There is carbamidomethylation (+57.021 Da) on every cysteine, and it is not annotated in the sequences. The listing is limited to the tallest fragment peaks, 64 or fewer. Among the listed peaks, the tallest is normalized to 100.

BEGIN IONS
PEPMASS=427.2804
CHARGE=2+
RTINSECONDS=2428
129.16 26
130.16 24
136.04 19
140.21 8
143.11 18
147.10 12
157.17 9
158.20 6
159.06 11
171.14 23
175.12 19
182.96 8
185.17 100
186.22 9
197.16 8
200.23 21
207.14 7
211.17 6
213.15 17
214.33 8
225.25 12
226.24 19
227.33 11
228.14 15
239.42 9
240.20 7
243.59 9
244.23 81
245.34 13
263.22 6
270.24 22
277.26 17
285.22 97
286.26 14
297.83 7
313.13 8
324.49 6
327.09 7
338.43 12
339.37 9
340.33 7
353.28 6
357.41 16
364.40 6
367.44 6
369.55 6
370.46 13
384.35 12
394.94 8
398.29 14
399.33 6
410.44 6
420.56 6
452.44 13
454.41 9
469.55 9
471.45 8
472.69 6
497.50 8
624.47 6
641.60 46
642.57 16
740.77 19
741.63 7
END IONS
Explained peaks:
147.10: y1+
244.23: y2+
357.41: y3+
471.45: y4+
641.60: y6+
213.15: b2+
270.24: b3+
497.50: b5+
129.16: y1-H2O+
226.24: y2-H2O+
624.47: y6-NH3+
185.17: a2+
642.57: y6+ 13C
Candidate: IVGINLPK
Match probability: 0.99
Also possible: nothing close
Molecular formula: C40H72N10O10
Matched intensity: 38%
Bonds covered: 6 of 7
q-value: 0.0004
Order not shown by the fragments: I1-V2

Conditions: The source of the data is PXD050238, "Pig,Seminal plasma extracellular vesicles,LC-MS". Source organism: Sus scrofa domesticus. Conditions of this sample: strain: Yorkshire; material: seminal plasma extracellular vesicles; extract: ultracentrifugation-isolated vesicles, urea lysis, FASP trypsin digest. Enzyme used for proteolysis: trypsin. Recorded with HCD fragmentation (instrument: Orbitrap Fusion). MS2 resolution: low (0.5 m/z tolerance).